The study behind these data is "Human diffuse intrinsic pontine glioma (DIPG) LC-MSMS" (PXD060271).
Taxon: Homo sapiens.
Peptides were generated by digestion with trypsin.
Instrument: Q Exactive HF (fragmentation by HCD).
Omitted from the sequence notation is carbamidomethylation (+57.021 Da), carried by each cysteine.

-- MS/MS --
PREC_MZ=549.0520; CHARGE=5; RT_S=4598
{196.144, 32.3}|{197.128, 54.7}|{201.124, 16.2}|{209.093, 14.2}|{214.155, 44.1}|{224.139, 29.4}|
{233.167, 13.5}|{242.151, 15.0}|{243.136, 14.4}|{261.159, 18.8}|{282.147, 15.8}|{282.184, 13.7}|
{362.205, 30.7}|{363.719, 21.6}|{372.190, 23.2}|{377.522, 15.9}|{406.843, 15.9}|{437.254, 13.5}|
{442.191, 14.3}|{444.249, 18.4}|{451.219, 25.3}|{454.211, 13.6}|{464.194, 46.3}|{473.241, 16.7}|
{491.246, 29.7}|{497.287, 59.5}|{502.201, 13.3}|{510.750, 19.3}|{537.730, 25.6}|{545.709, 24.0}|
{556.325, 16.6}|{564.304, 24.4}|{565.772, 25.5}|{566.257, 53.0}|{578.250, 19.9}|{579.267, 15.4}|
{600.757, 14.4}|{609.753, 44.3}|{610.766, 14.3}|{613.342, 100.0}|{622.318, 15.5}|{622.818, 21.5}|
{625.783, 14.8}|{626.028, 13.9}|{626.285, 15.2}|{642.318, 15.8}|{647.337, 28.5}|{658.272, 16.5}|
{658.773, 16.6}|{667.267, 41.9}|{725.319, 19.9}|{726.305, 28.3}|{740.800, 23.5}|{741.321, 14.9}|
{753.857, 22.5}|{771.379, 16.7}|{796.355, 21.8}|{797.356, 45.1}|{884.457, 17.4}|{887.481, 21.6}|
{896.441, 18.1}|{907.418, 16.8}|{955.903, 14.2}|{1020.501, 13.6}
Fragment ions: -
Top candidate: no peptide assigned
Precursor neutral mass: 2740.224 Da